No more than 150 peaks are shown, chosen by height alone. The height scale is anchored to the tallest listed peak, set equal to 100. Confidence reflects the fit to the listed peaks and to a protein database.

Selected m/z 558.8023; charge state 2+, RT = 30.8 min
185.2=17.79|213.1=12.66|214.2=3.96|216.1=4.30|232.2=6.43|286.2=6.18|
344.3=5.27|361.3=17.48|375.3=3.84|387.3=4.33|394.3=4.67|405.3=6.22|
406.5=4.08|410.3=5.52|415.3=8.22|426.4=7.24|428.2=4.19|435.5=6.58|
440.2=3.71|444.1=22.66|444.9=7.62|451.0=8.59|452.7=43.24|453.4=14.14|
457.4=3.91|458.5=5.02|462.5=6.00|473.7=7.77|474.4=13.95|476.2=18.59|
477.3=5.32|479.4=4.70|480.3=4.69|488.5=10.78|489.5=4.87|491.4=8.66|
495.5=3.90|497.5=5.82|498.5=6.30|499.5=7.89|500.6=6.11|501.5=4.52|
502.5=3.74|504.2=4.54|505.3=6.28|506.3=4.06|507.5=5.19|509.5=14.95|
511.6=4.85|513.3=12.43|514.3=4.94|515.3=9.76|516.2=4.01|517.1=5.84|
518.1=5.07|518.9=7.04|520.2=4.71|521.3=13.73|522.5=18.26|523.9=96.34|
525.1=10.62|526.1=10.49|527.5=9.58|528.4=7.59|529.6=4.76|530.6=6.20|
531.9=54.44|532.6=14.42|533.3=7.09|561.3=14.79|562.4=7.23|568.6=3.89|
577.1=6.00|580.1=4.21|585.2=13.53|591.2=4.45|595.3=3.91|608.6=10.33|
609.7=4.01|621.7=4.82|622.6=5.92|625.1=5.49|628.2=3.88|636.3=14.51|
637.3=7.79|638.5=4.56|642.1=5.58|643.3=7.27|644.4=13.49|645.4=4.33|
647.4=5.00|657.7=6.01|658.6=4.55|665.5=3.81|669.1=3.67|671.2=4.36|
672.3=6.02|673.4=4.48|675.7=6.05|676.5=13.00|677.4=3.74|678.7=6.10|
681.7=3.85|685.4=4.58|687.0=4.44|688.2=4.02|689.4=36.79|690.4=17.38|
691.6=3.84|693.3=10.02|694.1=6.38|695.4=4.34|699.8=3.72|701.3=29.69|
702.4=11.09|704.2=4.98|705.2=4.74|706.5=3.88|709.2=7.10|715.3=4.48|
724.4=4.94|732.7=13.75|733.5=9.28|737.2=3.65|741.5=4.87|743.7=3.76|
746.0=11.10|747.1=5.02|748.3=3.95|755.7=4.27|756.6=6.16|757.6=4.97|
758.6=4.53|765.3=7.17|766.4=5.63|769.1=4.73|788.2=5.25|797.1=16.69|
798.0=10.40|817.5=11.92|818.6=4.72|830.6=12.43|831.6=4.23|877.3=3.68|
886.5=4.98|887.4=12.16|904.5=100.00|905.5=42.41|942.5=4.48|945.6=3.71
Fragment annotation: a2 185.2, b2 213.1, y2 361.3, b4-H2O 410.3, b4 428.2, y7++ 452.7, y3 474.4, y8++ 509.5, y4 561.3, y4 isotope 562.4, b6 643.3, y5 689.4, y5 isotope 690.4, b7 756.6, y6 817.5, y6 isotope 818.6, y7-H2O 886.5, y7 904.5, y7 isotope 905.5, b8 942.5
ID: VISQQSLE[Carbamidomethyl]R
Confidence: 70%

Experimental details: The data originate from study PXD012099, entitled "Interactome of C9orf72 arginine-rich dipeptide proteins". Species sampled: Drosophila melanogaster. The sample: material: brain (adult neurons); genotype: elavGS-driven polyPR (90-100 repeats) with GSTAP tag; treatment: bait: polyPR; extract: tandem affinity purification (GSTAP). The proteins underwent trypsin digestion. Data were collected with CID fragmentation on LTQ Orbitrap Velos. Expect fragment mass errors of up to 0.5 m/z.